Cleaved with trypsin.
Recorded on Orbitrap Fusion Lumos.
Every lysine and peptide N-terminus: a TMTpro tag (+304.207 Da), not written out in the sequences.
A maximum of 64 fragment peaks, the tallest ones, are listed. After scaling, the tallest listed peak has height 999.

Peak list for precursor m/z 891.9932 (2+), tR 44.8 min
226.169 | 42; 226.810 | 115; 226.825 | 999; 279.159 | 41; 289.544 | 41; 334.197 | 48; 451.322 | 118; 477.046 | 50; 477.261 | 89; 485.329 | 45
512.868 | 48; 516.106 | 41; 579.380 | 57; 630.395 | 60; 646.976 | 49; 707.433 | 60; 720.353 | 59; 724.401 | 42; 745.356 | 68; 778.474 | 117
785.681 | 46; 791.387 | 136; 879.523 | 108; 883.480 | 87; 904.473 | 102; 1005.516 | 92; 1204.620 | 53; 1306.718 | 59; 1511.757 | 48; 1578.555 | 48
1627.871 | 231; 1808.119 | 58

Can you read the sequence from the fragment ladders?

Given a precursor m/z of 891.9932 and a charge of 2+, the neutral mass equals 1781.972 Da.

y ladder as read from the C-terminus, with water plus a proton (19.018) as the base:
y1 451.322: +432.304 = K(+304.21)
y2 579.380: +128.058 = Q
y3 707.433: +128.053 = Q
y4 778.474: +71.041 = A
y5 879.523: +101.049 = T
y? 1306.718: +427.195 = a gap (residues unknown)
Subtract the last y ion from the whole peptide (MH+): 476.26 = perhaps D + G, after taking off the terminal +304.21 (order unknown)

b ions in order from the N-terminus, measured from a proton (1.007):
b2 477.261: +476.254 = perhaps D + G, after taking off the terminal +304.21 (order unknown)
b4 720.353: +243.092 = perhaps D + Q, or E + N, or G + W (order unknown)
b5 791.387: +71.034 = A
b6 904.473: +113.086 = L/I
b7 1005.516: +101.043 = T
b9 1204.620: +199.104 = perhaps A + Q (order unknown)
The last b ion falls 560.35 short of MH+ minus water, which corresponds to perhaps K(+304.21) + Q (order unknown)

Partial sequence: (476.254 Da)(243.092 Da)ALTAQQK. Read L as L or I.

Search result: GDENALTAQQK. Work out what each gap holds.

- [TMTpro]-GD: calculated 476.256, observed 476.254
- EN: calculated 243.086, observed 243.092
The peptide's calculated mass is 1781.977 Da.

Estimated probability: 99%
What each peak is:
451.322	y(1)
477.261	b(2)
579.380	y(2)
707.433	y(3)
720.353	b(4)
778.474	y(4)
791.387	b(5)
879.523	y(5)
883.480	precursor-NH3^2+
904.473	b(6)
1005.516	b(7)
1204.620	b(9)
1306.718	y(9)